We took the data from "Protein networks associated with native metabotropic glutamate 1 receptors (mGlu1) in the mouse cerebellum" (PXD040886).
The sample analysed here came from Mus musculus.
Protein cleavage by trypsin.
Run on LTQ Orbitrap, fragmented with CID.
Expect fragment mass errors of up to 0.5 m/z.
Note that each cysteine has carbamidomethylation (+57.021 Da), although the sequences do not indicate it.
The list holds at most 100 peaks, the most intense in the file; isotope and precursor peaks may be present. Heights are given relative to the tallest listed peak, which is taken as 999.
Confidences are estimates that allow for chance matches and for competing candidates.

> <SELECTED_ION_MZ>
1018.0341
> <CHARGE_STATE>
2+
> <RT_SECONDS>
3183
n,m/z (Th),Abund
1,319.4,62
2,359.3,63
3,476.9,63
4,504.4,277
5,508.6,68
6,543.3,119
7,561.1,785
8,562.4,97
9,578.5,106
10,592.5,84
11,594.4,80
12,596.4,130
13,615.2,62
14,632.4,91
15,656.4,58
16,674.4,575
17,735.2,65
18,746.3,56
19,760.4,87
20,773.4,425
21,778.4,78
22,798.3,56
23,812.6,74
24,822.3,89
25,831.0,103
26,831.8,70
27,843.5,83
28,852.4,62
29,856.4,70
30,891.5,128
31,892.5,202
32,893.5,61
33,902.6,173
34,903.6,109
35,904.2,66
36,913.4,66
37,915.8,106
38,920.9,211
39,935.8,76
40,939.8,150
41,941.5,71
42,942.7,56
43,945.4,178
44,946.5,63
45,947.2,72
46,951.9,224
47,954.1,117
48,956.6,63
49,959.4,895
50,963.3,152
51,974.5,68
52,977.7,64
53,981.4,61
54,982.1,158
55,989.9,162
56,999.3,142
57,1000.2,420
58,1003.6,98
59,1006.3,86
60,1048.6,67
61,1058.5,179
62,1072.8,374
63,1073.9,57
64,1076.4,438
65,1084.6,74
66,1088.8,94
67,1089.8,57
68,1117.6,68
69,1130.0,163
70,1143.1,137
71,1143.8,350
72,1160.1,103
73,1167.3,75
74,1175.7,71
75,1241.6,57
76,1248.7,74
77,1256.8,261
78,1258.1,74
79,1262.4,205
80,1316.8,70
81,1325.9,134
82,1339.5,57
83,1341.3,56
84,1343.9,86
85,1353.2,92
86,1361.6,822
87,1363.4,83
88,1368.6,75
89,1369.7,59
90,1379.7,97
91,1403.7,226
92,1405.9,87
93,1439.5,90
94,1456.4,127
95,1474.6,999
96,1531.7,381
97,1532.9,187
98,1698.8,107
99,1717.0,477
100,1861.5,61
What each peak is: y_15 or b_14 (1474.6) | y_10 (959.4) | b_13 (1361.6) | y_6 or b_5 (561.1) | y_7 (674.4) | b_17 (1717.0) | b_10 (1076.4) | y_8 (773.4) | b_15 (1531.7) | y_11 (1072.8) | y_12 (1143.8) | y_5 (504.4) | y_13 (1256.8) | y_14 (1403.7) | b_12 (1262.4) | b_8 (892.5) | b_10-H2O (1058.5) | b_9-H2O (945.4) | y_9 (902.6) | b_9 (963.3) | b_5-H2O or y_6-H2O (543.3) | y_9 M+1 (903.6) | b_17-H2O (1698.8) | b_6 (632.4) | y_10-H2O (941.5) | y_3 (319.4) | b_6-NH3 (615.2) | b_8 M+1 (893.5) | y_7-H2O (656.4) | y_11 M+1 (1073.9)
Call: DFLGQAFLALGEVIGGQGSR
Conf.: 0.99
Modified residues: none | Formula: C91H143N25O28 | Theoretical neutral mass: 2034.0534 Da | Matched intensity: 58% | Backbone bonds with an ion: 10 of 19 | Protein match: Copine-9 (Cpne9, Q1RLL3) | Location: 101-120 | Measured neutral mass: 2034.054 Da